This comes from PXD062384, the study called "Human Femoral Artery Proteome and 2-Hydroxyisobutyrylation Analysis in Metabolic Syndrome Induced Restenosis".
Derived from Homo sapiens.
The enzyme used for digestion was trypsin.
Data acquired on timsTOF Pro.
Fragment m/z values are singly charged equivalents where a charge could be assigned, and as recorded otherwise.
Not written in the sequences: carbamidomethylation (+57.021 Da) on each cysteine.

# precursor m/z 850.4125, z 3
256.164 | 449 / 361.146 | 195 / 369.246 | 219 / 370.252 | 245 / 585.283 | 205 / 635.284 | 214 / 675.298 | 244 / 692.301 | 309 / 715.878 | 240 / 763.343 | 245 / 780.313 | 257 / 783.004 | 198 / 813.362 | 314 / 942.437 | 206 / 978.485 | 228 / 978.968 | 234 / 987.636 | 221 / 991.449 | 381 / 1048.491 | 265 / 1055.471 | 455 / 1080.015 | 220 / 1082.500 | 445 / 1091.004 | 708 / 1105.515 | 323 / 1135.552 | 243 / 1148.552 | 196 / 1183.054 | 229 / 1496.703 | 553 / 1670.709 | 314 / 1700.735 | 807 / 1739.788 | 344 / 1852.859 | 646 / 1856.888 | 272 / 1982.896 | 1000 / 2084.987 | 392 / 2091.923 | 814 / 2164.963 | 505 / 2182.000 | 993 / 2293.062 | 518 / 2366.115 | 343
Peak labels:
  942.437 y(8)
  1105.515 y(9)
  692.301 y(11)++
  1496.703 y(12)
  813.362 y(13)++
  1739.788 y(14)
  1852.859 y(15)
  991.449 y(16)++
  1055.471 y(17)++
  1091.004 y(18)++
  1183.054 y(20)++
  256.164 b(3)
  369.246 b(4)
  2091.923 y(17)-H2O
  1082.500 y(18)-NH3++
Peptide call: IAAIAQELNELDYYDSHNVNTR
Posterior probability: 0.99
Alternative assignments: -
Modified residues: none | Theoretical neutral mass: 2548.2194 Da | Precursor mass error: -1.5 ppm | Cleavages seen: 12 of 21 | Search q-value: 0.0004 | Protein: Alpha-actinin-4 (ACTN4, O43707) | Position in protein: 473-494 | Specificity: one end was not made by the enzyme | Residues whose order the peaks leave open: I1-A2, D12-Y13, D15-R22